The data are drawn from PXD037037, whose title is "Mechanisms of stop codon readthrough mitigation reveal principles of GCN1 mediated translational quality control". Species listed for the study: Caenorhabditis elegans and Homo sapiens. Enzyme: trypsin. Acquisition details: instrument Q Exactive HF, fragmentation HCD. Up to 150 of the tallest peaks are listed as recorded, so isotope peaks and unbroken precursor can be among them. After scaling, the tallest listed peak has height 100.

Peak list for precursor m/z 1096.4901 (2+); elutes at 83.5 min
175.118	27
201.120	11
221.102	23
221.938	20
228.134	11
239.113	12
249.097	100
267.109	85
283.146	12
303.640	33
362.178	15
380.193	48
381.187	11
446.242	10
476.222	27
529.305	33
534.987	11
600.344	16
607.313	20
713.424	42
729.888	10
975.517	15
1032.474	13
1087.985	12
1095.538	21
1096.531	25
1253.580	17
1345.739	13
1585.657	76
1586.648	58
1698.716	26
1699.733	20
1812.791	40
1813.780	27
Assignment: EHINLGC[+57.0215]DM[+31.9898]DFDIAGPSIR
Probability: 90%
PTMs: carbamidomethylation on C7 and dioxidation on M9
Calculated monoisotopic mass: 2190.9674 Da
Precursor error: -0.8 ppm
Share of listed intensity explained: 77%
Backbone bonds with an ion: 10 of 18
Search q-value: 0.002
Source protein: Non-selective voltage-gated ion channel VDAC1 (VDAC1, P21796)
Organism: Homo sapiens
Measured neutral mass: 2190.966 Da
Stretches of unproven order: E1-H2, G6-D8, M9-D10, F11-D12, G15-I18
Peaks accounted for: 175.118 [y1], 529.305 [y5], 600.344 [y6], 713.424 [y7], 975.517 [y9], 1253.580 [y11], 1585.657 [y14], 1698.716 [y15], 1812.791 [y16], 267.109 [b2], 380.193 [b3], 607.313 [b5], 249.097 [b2-H2O], 362.178 [b3-H2O], 476.222 [b4-H2O], 239.113 [a2], 1087.985 [precursor-NH3²⁺], 228.134 [internal IN], 1586.648 [y14 13C], 1699.733 [y15 13C], 1813.780 [y16 13C]